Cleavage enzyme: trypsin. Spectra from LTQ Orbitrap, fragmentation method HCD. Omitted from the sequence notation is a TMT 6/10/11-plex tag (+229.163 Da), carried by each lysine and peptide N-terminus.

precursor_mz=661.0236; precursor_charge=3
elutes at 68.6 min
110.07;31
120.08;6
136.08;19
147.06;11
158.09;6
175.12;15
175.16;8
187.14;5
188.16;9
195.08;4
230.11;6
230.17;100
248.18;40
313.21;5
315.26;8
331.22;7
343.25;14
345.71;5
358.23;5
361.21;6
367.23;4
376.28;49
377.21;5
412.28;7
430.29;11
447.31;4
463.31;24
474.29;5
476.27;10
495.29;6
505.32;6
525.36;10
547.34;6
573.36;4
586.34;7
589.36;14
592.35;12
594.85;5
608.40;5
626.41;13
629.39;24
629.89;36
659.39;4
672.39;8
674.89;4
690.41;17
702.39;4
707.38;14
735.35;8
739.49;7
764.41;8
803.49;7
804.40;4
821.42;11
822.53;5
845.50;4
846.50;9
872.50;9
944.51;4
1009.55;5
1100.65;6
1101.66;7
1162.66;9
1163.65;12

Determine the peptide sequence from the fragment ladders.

Precursor m/z 661.0236, charge 3+, neutral mass 1980.049 Da.

Beginning at water plus a proton (19.018), read the y ions from the C-terminus:
y1 376.28: +357.26 = K(+229.16)
y2 463.31: +87.03 = S
y3 592.35: +129.04 = E
y4 707.38: +115.03 = D
y5 821.42: +114.04 = N
Mass difference, last y ion to MH+: 1159.64 = a gap, not read here

From the N-terminus, the b series, with one proton (1.007) as its origin:
b1 377.21: +376.20 = M(+15.99) with the terminal +229.16
b2 476.27: +99.06 = V
b3 589.36: +113.09 = L/I
b4 690.41: +101.05 = T
b5 803.49: +113.08 = L/I

Across the two ladders, b 803.49 to the complement of y 821.42: 357.15 = a gap, not read here

The steps fix M(+15.99)VLTL{357.15}NDESK, where a mass stands for residues that they leave open. Read L as L or I.

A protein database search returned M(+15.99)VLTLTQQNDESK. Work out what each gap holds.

TQQ weighs 357.165, for the gap of 357.15.
The whole peptide comes to 1980.060 Da, against 1980.049 measured.

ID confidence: 0.90
Explained peaks:
376.28 y1
463.31 y2
592.35 y3
707.38 y4
821.42 y5
377.21 b1
476.27 b2
589.36 b3
690.41 b4
803.49 b5
804.40 y5-NH3
412.28 b2-CH4SO
525.36 b3-CH4SO
626.41 b4-CH4SO
672.39 b4-H2O
739.49 b5-CH4SO
230.17 whole tag